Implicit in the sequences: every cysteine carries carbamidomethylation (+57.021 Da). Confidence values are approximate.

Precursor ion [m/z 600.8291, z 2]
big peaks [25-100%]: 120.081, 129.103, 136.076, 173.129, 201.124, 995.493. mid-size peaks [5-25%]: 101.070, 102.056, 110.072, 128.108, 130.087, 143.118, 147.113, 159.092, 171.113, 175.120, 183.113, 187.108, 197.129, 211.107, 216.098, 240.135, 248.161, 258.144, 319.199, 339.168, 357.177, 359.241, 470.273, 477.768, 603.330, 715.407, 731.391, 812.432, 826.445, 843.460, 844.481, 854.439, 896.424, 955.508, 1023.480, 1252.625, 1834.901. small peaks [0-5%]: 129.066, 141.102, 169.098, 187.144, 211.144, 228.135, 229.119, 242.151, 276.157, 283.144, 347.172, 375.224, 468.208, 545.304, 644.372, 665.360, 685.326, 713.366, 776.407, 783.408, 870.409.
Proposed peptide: EVQLQDLVEK (prob. 99%)
Modifications: none; Elemental formula: C52H89N13O19; Monoisotopic mass: 1199.6398 Da; Precursor error: +3.2 ppm; Matched intensity: 31%; Cleavages seen: 7 of 9; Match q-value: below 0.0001; Source protein: V-type proton ATPase subunit E (HMPREF9195_00221, A0AA87NSX1); Precursor neutral mass: 1199.644 Da; Order not fixed by the main ion series: E1-V2, D6-L7
Fragment annotation: immonium Q 101.07, a1 102.06, y1-H2O 129.10, y1-NH3 130.09, y1 147.11, a2 201.12, b2-H2O 211.11, b2 229.12, y2-H2O 258.14, y2 276.16, b3-H2O 339.17, b3 357.18, y3 375.22, y8-H2O++ 477.77, y5 603.33, y6 731.39, b7 826.45, y7 844.48, y8-NH3 955.51
Probably co-isolated: RVVGQDQAVQAVADAIR, 3+, precursor 599.33. Ions: y1 175.12, y3 359.24, y5 545.30, y6 644.37, y7 715.41, b7 783.41

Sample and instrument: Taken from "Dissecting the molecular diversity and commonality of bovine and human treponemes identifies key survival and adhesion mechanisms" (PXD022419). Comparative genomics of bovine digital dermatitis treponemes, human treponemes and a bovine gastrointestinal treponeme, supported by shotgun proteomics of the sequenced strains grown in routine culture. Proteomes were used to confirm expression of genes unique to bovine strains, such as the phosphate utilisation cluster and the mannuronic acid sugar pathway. Recorded for this sample: material: cell pellet. Enzyme: trypsin. Tandem mass spectra were obtained on Q Exactive.